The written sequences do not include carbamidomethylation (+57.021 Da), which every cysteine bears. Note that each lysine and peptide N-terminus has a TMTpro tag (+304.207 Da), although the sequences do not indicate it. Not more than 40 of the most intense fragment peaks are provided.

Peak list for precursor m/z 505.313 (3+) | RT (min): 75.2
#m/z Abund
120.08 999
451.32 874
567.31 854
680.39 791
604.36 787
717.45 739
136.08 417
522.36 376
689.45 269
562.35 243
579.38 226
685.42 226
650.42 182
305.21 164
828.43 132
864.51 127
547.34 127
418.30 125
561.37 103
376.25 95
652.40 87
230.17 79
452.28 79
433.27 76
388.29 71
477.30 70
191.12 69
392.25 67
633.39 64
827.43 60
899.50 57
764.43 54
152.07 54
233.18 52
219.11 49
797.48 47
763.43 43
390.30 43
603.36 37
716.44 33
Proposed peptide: LEGIFAQK - 99%
Molecular formula: C58[13C]14H118N12[15N]4O18
Explained intensity: 58%
Bond coverage: 7 of 7
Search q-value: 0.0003
Source protein: Deoxyribonuclease-2-alpha (Dnase2, Q9QZK8)
Neutral mass: 1512.917 Da
Interpreted peaks: {"120.08": "imm(F)", "451.32": "y1", "604.36": "b3", "717.45": "b4", "689.45": "a4", "562.35": "y2-NH3", "579.38": "y2", "650.42": "y3", "305.21": "cleaved tag", "864.51": "b5", "547.34": "b2", "418.30": "b1", "561.37": "y2-H2O", "191.12": "internal FA-CO", "633.39": "y3-NH3", "219.11": "internal FA", "797.48": "y4", "390.30": "a1"}

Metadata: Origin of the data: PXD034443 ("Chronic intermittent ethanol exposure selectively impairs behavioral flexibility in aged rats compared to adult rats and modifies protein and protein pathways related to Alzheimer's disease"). Source species: Rattus norvegicus. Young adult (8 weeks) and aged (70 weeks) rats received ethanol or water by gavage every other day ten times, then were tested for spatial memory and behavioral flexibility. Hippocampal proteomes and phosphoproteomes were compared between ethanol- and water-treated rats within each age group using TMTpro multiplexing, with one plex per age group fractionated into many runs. Experimental condition: material: hippocampus; time: aged (70 weeks old at start); tmt mix: ethanol gavage and water gavage rats; fraction: 15. Protease: trypsin. For these measurements the instrument was Q Exactive HF.